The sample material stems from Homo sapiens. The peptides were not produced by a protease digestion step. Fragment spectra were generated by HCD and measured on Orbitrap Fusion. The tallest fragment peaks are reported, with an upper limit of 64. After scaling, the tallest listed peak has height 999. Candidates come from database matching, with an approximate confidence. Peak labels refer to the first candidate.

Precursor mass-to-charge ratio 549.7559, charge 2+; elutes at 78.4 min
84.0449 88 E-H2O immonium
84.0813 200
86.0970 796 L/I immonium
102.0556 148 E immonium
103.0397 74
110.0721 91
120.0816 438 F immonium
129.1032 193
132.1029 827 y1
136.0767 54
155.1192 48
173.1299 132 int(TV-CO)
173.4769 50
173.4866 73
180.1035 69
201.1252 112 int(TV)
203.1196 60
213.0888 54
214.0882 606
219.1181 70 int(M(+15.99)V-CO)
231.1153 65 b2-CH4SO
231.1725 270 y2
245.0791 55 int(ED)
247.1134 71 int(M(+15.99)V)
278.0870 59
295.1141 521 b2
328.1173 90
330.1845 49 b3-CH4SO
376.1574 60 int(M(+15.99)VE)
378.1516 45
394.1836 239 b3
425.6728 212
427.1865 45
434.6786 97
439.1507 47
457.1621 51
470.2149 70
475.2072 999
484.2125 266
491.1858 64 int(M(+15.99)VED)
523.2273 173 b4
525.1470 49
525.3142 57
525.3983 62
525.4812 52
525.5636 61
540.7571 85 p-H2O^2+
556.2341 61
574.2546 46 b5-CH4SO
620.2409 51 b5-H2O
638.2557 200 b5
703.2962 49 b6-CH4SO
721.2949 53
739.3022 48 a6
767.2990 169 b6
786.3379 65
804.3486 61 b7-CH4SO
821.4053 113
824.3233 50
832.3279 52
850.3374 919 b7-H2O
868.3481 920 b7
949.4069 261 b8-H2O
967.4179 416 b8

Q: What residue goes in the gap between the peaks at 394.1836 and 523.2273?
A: The observed gap, 129.0437, agrees with the residue mass of glutamate (E), 129.0426.

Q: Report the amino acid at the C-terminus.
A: L/I (leucine or isoleucine).

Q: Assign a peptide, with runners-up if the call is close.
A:
1) FM(+15.99)VEDETVL | very high, 99%

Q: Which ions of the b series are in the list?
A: b2, b3, b4, b5, b6, b7 and b8.

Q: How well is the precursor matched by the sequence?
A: The calculated m/z is 549.7548, so the error is +2.0 ppm.